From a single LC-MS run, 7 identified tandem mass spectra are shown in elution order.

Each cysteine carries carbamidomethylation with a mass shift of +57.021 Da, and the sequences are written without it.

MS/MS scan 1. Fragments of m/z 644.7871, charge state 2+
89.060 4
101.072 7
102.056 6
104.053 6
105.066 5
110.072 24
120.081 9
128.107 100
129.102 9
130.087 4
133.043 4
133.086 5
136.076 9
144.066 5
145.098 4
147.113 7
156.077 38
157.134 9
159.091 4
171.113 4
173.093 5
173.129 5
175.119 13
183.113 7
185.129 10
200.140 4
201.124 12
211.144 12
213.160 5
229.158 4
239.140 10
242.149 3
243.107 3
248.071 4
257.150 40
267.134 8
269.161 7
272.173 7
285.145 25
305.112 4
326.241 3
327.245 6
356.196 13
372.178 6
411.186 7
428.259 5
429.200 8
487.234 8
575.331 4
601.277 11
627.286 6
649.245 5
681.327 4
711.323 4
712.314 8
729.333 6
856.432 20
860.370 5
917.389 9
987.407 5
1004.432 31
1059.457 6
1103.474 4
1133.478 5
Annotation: 156.077 y1 +H | 269.161 y2 +I | 356.196 y3 +S | 487.234 y4 +M | 601.277 y5 +N | 729.333 y6 +Q | 860.370 y7 +M | 917.389 y8 +G | 1004.432 y9 +S | 285.145 b2 +[Acetyl]-LE | 372.178 b3 +S | 429.200 b4 +G | 711.323 y6-18 | 712.314 y6-17 | 987.407 y9-17 | 267.134 b2-18 | 411.186 b4-18 | 128.107 a1 | 257.150 a2 | 173.129 int SI-28 | 183.113 int SI-18 | 201.124 int SI | 243.107 int QN | 101.072 Imm-Q | 102.056 Imm-E | 104.053 Imm-M | 110.072 Imm-H
Matches:
1. [Acetyl]-LESGMQNMSIH | 0.99

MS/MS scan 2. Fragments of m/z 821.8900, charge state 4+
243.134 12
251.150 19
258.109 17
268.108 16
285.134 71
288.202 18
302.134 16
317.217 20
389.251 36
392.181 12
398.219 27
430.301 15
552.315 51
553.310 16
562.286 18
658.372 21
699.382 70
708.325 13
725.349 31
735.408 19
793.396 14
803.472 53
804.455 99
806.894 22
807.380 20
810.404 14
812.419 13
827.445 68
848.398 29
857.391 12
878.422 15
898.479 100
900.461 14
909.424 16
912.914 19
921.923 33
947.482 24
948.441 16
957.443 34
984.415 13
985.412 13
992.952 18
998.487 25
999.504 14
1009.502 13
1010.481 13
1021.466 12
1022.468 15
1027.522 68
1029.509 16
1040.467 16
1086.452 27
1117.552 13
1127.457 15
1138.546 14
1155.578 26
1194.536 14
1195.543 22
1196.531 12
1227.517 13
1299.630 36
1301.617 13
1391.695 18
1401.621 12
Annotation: 288.202 y2 +LR | 389.251 y3 +T | 552.315 y4 +Y | 699.382 y5 +F | 827.445 y6 +Q | 898.479 y7 +A | 1027.522 y8 +E | 1155.578 y9 +Q | 1299.630 y11 +GS | 285.134 b2 +FH | 398.219 b3 +I | 725.349 b13^2 | 857.391 b15^2 +YT | 921.923 b16^2 +E | 957.443 b17^2 +A | 992.952 b18^2 +A | 1021.466 b19^2 +G | 810.404 y6-17 | 1009.502 y8-18 | 1010.481 y8-17 | 1138.546 y9-17 | 909.424 y16-17^2 | 848.398 b15-18^2 | 912.914 b16-18^2 | 948.441 b17-18^2 | 251.150 int HI | 258.109 int EQ | 302.134 int TEA
Matches:
1. FHIGSNALNHTEQYTEAAGSQEAQFYTLR selected as M+1 | 0.90

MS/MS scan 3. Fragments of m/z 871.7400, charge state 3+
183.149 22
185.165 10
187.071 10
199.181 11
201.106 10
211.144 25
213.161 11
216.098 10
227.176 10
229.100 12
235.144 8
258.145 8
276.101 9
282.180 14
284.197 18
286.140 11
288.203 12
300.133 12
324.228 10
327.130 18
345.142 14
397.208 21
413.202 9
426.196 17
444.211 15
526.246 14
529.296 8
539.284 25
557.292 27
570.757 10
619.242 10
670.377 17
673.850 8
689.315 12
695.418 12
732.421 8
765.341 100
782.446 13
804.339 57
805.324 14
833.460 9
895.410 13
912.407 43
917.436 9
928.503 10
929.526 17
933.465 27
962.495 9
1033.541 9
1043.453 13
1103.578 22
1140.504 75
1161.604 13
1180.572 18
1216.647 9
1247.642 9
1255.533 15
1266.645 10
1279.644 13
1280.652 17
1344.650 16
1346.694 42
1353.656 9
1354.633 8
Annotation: 765.341 y6 | 912.407 y7 +F | 1043.453 y8 +M | 1140.504 y9 +P | 570.757 y9^2 | 1255.533 y10 +D | 216.098 b3 +SAG | 345.142 b4 +E | 444.211 b5 +V | 557.292 b6 +L | 670.377 b7 +I | 258.145 y2-18 | 327.130 b4-18 | 426.196 b5-18 | 539.284 b6-18 | 529.296 a6 | 282.180 int PLA | 286.140 int GEV | 324.228 int LIP | 397.208 int PLAD | 689.315 int PLADEY
Matches:
1. SAGEVLIPLADEYDPMFPNDYEK | 0.90

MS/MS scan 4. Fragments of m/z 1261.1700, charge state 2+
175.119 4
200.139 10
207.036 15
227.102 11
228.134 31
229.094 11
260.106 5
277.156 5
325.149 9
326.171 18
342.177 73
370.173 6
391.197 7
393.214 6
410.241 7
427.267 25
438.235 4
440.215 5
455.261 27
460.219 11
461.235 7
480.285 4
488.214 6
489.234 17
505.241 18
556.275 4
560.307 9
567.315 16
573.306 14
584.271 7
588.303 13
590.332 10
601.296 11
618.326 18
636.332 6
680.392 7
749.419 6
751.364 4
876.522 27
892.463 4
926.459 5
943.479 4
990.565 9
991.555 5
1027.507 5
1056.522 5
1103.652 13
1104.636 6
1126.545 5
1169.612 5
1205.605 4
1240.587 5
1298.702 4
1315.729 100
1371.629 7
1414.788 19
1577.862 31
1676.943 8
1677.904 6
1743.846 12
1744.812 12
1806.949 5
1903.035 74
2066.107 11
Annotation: 480.285 y4 | 567.315 y5 +S | 680.392 y6 +I | 876.522 y8 +PV | 990.565 y9 +N | 1103.652 y10 +L | 1315.729 y12 +PD | 1414.788 y13 +V | 1577.862 y14 +Y | 1676.943 y15 +V | 1903.035 y17 +PE | 2066.107 y18 +Y | 228.134 b2 +LN | 342.177 b3 +N | 455.261 b4 +I | 618.326 b5 +Y | 943.479 b8 +PEV | 1205.605 b10 +YV | 1298.702 y12-17 | 325.149 b3-17 | 438.235 b4-17 | 601.296 b5-17 | 926.459 b8-17 | 200.139 a2 | 427.267 a4 | 590.332 a5 | 227.102 int PE | 229.094 int NN | 277.156 int IY | 326.171 int PEV | 391.197 int NIY | 440.215 int PDLN | 489.234 int YPEV | 505.241 int NNIY | 588.303 int PEVYV | 636.332 int PDLNPV
Matches:
1. LNNIYPEVYVPDLNPVISGYIK selected as M+1 | 0.90

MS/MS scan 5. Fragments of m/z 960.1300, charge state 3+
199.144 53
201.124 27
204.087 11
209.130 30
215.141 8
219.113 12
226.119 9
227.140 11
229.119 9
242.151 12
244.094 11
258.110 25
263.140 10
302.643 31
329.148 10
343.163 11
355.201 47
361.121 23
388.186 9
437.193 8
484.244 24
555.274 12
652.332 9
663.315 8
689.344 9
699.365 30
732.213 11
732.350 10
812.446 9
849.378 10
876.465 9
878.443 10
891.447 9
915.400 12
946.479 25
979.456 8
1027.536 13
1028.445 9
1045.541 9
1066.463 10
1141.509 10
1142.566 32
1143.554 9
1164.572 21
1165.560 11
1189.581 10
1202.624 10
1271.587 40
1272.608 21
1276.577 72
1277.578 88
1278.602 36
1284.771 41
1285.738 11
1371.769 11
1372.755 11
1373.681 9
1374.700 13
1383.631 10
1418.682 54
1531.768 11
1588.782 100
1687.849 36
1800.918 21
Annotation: 699.365 y6 | 812.446 y7 +L | 1027.536 y9 +TN | 1142.566 y10 +D | 1271.587 y11 +E | 1418.682 y12 +F | 1531.768 y13 +L | 1588.782 y14 +G | 1687.849 y15 +V | 1800.918 y16 +L | 227.140 b2 +[Acetyl]-AL | 355.201 b3 +Q | 484.244 b4 +E | 555.274 b5 +A | 915.400 b8 +CEA | 201.124 y2-17 | 1189.581 y21-17^2 | 209.130 b2-18 | 1272.608 b11-18 | 199.144 a2 | 242.151 int LQ | 258.110 int QE | 329.148 int QEA | 361.121 int EAC
Matches:
1. [Acetyl]-ALQEACEAYLVGLFEDTNLCAIHAK | 0.99

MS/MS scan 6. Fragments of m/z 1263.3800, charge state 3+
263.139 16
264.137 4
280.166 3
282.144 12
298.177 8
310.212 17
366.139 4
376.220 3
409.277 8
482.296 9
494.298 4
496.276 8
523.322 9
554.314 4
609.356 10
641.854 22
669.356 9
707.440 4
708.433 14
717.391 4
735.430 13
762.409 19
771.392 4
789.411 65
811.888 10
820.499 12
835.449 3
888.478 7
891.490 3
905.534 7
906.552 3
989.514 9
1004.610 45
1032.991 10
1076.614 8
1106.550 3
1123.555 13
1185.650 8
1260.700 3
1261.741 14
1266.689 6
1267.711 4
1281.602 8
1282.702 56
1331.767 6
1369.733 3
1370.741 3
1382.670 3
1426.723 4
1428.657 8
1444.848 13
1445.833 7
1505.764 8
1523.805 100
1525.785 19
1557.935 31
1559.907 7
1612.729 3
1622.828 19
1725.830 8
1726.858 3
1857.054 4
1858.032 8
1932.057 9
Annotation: 376.220 y3 +TQK | 789.411 y8 | 888.478 y9 +V | 989.514 y10 +T | 1185.650 y12 +PV | 1282.702 y13 +P | 641.854 y13^2 | 1369.733 y14 +S | 1523.805 y16 +PG | 762.409 y16^2 | 1932.057 y20 | 482.296 b5 | 735.430 b8 +PGV | 905.534 b10 +GL | 1004.610 b11 +V | 1331.767 b14 +PTE | 1444.848 b15 +I | 1557.935 b16 +L | 1857.054 b19 +PTT | 771.392 y8-18 | 264.137 int SPP-18 | 280.166 int PVT-18 | 282.144 int SPP | 298.177 int PVT | 310.212 int LVP | 494.298 int PPVTV | 496.276 int PTTPV | 523.322 int PGVGLV | 1370.741 y14+i
Matches:
1. LAPVTPGVGLVPTEILPTTPVIVPGSPPVTVPGSTATQK | 0.90

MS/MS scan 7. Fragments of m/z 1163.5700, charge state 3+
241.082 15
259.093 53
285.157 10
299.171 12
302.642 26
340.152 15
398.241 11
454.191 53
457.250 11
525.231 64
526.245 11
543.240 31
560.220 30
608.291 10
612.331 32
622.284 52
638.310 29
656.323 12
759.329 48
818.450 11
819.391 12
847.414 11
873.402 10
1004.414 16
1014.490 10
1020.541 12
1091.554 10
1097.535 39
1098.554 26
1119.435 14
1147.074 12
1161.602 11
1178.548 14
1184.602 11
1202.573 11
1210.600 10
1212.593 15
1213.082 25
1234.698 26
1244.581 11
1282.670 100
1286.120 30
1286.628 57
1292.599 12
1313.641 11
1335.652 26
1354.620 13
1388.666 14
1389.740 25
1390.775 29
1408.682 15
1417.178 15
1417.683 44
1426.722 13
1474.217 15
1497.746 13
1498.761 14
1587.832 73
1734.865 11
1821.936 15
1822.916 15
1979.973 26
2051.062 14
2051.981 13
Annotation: 622.284 y7 | 759.329 y8 +H | 1282.670 y13 | 1587.832 y16 +PAH | 1734.865 y17 +F | 1821.936 y18 +S | 1979.973 y20 +GT | 2051.062 y21 +A | 1147.074 y23^2 +NQ | 1212.593 y24^2 +M | 1286.120 y25^2 +F | 1335.652 y26^2 +V | 1417.178 y27^2 +Y | 259.093 b2 +EE | 543.240 b6 | 656.323 b7 +I | 819.391 b8 +Y | 1408.682 y27-17^2 | 241.082 b2-18 | 340.152 b3-18 | 454.191 b5-18 | 525.231 b6-18 | 638.310 b7-18 | 1178.548 b11-18 | 1292.599 b12-18 | 2051.981 b20-18 | 285.157 int VGGA | 299.171 int GGAI | 1286.628 y25^2+i | 1417.683 y27^2+i
Matches:
1. EEVGGAIYVFMNQAGTSFPAHPSLLLHGPSGSAF | 0.90

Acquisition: This one is from Homo sapiens. Conditions of this sample: strain: OVISE; material: cultured cells; genotype: ARID1A mutant with tet-inducible wild-type ARID1A; treatment: vehicle (DMSO); time: 96 h; medium: RPMI 1640 with 10% fetal calf serum. Fragmentation used: HCD.